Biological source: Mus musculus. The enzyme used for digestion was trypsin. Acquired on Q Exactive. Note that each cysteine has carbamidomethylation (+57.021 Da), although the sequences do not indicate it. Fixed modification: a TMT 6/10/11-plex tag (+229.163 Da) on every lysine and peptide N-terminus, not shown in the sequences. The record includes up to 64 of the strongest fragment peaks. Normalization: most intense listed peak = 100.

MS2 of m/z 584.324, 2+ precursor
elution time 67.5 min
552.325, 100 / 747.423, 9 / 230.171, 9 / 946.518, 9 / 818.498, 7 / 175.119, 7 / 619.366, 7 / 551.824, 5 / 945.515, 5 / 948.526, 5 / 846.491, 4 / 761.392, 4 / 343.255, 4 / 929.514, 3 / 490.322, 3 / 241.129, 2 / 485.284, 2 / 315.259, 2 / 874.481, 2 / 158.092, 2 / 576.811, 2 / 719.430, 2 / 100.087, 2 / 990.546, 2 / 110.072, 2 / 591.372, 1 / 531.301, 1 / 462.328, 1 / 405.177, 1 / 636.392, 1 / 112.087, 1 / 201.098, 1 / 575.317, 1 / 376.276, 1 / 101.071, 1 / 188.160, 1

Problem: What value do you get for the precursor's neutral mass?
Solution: It is 1166.633 Da, since (m/z − 1.00728) × 2 gives that value.

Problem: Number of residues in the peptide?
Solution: Residue count: 7.

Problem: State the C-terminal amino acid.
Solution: Arginine, symbol R.

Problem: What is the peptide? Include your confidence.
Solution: LFEQVM[+15.9949]R
Posterior probability: 99%

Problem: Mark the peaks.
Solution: {"Q immonium": 101.071, "R-NH3 immonium": 112.087, "y1-NH3": 158.092, "y1": 175.119, "cleaved tag": 230.171, "a1": 315.259, "b1": 343.255, "a2": 462.328, "y4-CH4SO": 485.284, "b2": 490.322, "precursor-CH4SO++": 552.325, "precursor-H2O++": 575.317, "a3": 591.372, "b3": 619.366, "a4": 719.430, "b4": 747.423, "y6-CH4SO": 761.392, "a5": 818.498, "b5": 846.491}

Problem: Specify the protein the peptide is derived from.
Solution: Myeloperoxidase (Mpo, P11247), residues 546 to 552.

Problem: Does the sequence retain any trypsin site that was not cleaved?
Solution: No site was missed.